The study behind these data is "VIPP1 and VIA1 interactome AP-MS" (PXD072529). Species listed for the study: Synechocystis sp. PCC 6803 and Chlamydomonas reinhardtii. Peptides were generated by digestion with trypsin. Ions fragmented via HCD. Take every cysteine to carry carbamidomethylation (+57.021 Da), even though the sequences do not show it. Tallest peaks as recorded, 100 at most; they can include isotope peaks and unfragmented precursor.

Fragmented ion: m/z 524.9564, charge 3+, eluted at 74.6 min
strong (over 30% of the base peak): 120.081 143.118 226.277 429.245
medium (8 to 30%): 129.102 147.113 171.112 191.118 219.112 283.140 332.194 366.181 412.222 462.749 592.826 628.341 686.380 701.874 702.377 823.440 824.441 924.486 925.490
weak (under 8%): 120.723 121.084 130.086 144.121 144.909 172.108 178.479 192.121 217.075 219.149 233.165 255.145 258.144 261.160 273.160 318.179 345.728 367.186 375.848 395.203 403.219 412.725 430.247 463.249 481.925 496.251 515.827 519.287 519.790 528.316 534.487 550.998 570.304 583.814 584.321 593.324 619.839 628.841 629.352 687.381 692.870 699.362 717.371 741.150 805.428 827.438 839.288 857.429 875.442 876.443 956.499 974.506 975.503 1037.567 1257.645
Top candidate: AVFAFLTHGTVPGQK (almost certain, 99%)
Mods: none; Chemical formula: C74H113N19O19; Calculated monoisotopic mass: 1571.8460 Da; Explained intensity: 81%; Bonds covered: 11 of 14; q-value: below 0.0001; From protein: TROVE domain-containing protein (CHLRE_17g726850v5, A0A2K3CQP7); Position in protein: 367-381; Stretches of unproven order: A1-V2, G9-T10, G13-Q14
Identified fragments:
147.113,y1 +K
332.194,y3 +GQ
429.245,y4 +P
528.316,y5 +V
686.380,y7 +GT
823.440,y8 +H
412.222,y8^2
924.486,y9 +T
462.749,y9^2
1037.567,y10 +L
519.287,y10^2
592.826,y11^2 +F
628.341,y12^2 +A
701.874,y13^2 +F
171.112,b2 +AV
318.179,b3 +F
129.102,y1-18
130.086,y1-17
258.144,y2-17
805.428,y8-18
403.219,y8-18^2
583.814,y11-18^2
619.839,y12-17^2
692.870,y13-18^2
143.118,a2
191.118,int FA-28
219.112,int FA
233.165,int FL-28
261.160,int FL
283.140,int PGQ
366.181,int FAF
395.203,int HGTV
120.081,immonium F
121.084,immonium F isotope
144.121,a2 isotope
192.121,int FA-28 isotope
367.186,int FAF isotope
412.725,y8^2 isotope
430.247,y4 isotope
463.249,y9^2 isotope
519.790,y10^2 isotope
584.321,y11-18^2 isotope
593.324,y11^2 isotope
628.841,y12^2 isotope
687.381,y7 isotope
702.377,y13^2 isotope
824.441,y8 isotope
925.490,y9 isotope